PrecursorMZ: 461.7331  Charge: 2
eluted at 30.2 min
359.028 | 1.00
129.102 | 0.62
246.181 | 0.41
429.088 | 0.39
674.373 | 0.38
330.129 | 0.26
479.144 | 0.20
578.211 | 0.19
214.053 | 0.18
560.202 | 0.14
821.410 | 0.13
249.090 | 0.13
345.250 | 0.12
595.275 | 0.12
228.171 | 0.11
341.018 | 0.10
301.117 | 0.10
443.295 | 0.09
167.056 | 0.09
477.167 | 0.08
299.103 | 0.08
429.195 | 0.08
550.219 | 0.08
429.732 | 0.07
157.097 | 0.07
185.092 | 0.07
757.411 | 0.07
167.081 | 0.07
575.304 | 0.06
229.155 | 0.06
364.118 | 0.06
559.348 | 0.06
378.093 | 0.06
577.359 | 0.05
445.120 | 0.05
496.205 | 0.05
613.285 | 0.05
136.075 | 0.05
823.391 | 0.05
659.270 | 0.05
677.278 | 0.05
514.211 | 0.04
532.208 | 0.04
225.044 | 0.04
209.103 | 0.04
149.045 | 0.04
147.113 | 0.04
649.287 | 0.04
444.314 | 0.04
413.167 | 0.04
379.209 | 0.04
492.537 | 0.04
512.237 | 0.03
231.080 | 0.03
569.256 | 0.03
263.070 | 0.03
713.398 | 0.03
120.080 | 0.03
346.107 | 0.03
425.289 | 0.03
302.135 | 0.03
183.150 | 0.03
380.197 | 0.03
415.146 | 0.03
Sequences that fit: {"TM[Oxidation]DDVVKV": "firm"}
Molecular formula: C38H67N9O15S
Calculated mass: 921.4477 Da
Error: +4.2 ppm
Intensity explained: 45%
Organism: Homo sapiens
Neutral mass: 921.452 Da
Fragment ions: b2-CH4SO 185.092, y2-H2O 228.171, y2-NH3 229.155, b2-H2O 231.080, y2 246.181, b2 249.090, int(DDV) 330.129, y3 345.250, b3-H2O 346.107, b3 364.118, int(M[Oxidation]DD) 378.093, b4-CH4SO 415.146, int(DDVV) 429.195, parent-CH4SO^2 429.732, y4 444.314, int(M[Oxidation]DDV) 477.167, b4 479.144, b5-CH4SO 514.211, a5 550.219, y5 559.348, b5-H2O 560.202, b5 578.211, b6-CH4SO 613.285, a6 649.287, b6-H2O 659.270, y6 674.373, b6 677.278, y7-CH4SO 757.411, y7 821.410

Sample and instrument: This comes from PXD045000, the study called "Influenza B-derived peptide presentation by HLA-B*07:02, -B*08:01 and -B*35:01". The biological source of the sample is Homo sapiens. The study identifies influenza B virus peptides presented by HLA-B*07:02, -B*08:01 and -B*35:01, using C1R B-lymphoblastoid cells transfected with each allele, infected with influenza B or left uninfected, and profiling HLA class I immunopeptidomes. This deposit holds the uninfected C1R.B*07:02 and C1R.B*35:01 samples, each split into 9 peptide fraction pools. The peptides were not produced by a protease digestion step. Instrument for these spectra: Q Exactive.